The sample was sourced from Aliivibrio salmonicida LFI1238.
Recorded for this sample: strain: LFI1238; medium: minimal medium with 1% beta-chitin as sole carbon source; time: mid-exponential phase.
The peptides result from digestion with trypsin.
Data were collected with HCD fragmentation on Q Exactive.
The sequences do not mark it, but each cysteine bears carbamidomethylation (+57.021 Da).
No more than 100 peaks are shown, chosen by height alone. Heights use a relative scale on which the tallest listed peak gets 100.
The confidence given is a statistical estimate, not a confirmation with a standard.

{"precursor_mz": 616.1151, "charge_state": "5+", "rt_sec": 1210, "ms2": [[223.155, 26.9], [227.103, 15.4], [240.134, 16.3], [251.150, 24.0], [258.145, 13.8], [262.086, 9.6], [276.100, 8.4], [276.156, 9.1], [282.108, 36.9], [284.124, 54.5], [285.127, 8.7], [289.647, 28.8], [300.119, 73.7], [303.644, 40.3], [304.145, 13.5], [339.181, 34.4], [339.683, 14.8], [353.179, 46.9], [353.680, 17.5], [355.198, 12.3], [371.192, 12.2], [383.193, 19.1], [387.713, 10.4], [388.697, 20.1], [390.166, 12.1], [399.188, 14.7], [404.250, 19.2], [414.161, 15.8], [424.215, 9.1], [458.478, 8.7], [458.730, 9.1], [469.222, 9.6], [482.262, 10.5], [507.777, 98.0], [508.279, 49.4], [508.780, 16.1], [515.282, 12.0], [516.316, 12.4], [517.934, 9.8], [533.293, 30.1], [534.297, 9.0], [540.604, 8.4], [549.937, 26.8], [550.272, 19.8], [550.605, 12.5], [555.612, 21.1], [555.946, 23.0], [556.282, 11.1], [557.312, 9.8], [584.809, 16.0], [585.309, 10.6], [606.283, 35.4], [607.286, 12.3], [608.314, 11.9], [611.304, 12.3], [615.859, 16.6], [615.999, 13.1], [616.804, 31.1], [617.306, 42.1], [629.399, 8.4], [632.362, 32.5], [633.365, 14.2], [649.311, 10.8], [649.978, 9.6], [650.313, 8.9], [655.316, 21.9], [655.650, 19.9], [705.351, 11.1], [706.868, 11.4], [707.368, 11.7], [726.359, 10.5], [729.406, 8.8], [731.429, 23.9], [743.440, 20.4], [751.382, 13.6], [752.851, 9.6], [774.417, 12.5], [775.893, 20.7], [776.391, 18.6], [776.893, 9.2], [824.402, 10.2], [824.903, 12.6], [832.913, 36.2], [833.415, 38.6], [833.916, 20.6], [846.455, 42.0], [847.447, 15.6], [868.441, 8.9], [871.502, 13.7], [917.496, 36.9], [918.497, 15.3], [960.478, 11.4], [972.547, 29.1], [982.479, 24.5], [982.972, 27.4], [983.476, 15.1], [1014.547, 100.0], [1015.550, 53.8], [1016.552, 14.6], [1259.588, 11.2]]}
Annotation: 276.156 [y2], 404.250 [y3], 533.293 [y4], 632.362 [y5], 731.429 [y6], 846.455 [y7], 917.496 [y8], 1014.547 [y9], 507.777 [y9^2+], 557.312 [y10^2+], 706.868 [y13^2+], 251.150 [b2], 469.222 [b4], 606.283 [b5], 303.644 [b5^2+], 705.351 [b6], 353.179 [b6^2+], 388.697 [b7^2+], 424.215 [b8^2+], 726.359 [b13^2+], 775.893 [b14^2+], 832.913 [b15^2+], 555.612 [b15^3+], 982.479 [b18^2+], 655.316 [b18^3+], 258.145 [y2-H2O], 515.282 [y4-H2O], 458.730 [b9-H2O^2+], 824.402 [b15-NH3^2+], 223.155 [a2], 227.103 [internal PE], 282.108 [internal PSD-H2O], 284.124 [internal PAD], 300.119 [internal PSD], 355.198 [internal KPE], 383.193 [internal DVPA], 390.166 [internal PEY], 399.188 [internal PSDV], 414.161 [internal NPSD], 482.262 [internal PADVV], 611.304 [internal PADVVE], 285.127 [internal PAD isotope], 304.145 [b5^2+ isotope], 353.680 [b6^2+ isotope], 508.279 [y9^2+ isotope], 508.780 [y9^2+ 2nd isotope], 534.297 [y4 isotope], 555.946 [b15^3+ isotope], 556.282 [b15^3+ 2nd isotope], 607.286 [b5 isotope], 633.365 [y5 isotope], 655.650 [b18^3+ isotope], 707.368 [y13^2+ isotope], 776.391 [b14^2+ isotope], 776.893 [b14^2+ 2nd isotope], 824.903 [b15-NH3^2+ isotope], 833.415 [b15^2+ isotope], 833.916 [b15^2+ 2nd isotope], 918.497 [y8 isotope], 982.972 [b18^2+ isotope], 983.476 [b18^2+ 2nd isotope], 1015.550 [y9 isotope], 1016.552 [y9 2nd isotope]
Peptide: HIAM[+15.9949]HVAASKPEYVNPSDVPADVVEKEK
Certainty: 99%
Next best: none in contention
Modifications: oxidation on M4; Formula: C135H214N36O44S; Theoretical neutral mass: 3075.5335 Da; Precursor mass error: +1.8 ppm; Intensity explained: 73%; Bond coverage: 18 of 27; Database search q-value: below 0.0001; Source protein: Elongation factor Ts (tsf, B6EK56); Residues: 167-194; Taxon: Aliivibrio salmonicida; Observed mass: 3075.539 Da